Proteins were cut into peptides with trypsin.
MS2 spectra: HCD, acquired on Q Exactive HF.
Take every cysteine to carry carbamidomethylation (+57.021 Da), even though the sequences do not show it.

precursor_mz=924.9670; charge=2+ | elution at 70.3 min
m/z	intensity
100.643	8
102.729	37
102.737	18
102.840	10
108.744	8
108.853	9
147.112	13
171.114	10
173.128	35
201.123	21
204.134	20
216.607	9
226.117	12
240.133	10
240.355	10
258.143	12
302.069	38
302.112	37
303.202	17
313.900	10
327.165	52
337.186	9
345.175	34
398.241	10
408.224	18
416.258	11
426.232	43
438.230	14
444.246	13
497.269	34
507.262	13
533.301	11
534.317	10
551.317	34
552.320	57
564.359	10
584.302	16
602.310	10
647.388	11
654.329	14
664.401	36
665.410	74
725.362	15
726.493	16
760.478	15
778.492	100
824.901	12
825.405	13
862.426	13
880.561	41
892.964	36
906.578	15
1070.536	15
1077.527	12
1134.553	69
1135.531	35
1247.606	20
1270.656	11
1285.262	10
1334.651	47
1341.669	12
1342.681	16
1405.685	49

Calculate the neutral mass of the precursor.
That works out to 1847.919 Da: (m/z − 1.00728) × 2.

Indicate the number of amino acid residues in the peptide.
19 residues in total.

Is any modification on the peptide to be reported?
Yes, the peptide carries oxidation on M16.

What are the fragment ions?
147.112 (y(1)), 171.114 (internal LG), 173.128 (a(2)), 201.123 (b(2)), 204.134 (y(2)), 240.133 (b(3)-H2O), 258.143 (b(3)), 303.202 (y(3)), 327.165 (b(4)-H2O), 345.175 (b(4)), 426.232 (b(5)-H2O), 444.246 (b(5)), 497.269 (b(6)-H2O), 507.262 (y(5)), 584.302 (b(7)-H2O), 602.310 (b(7)), 654.329 (y(6)), 725.362 (y(7)), 824.901 (y(17)++), 825.405 (y(17)++ 13C), 862.426 (y(8)), 892.964 (parent-CH4SO++), 1070.536 (y(11)-CH4SO), 1077.527 (y(10)), 1134.553 (y(11)), 1247.606 (y(12)), 1270.656 (y(13)-CH4SO), 1334.651 (y(13)), 1342.681 (b(14)), 1405.685 (y(14))

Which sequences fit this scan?
SLGSVASIGNTHAFGM[Oxidation]VGK
ID confidence: near certain

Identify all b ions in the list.
b2, b3, b4, b5, b7 and b14.

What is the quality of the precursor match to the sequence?
Against the calculated m/z of 924.9673, the error is -0.3 ppm.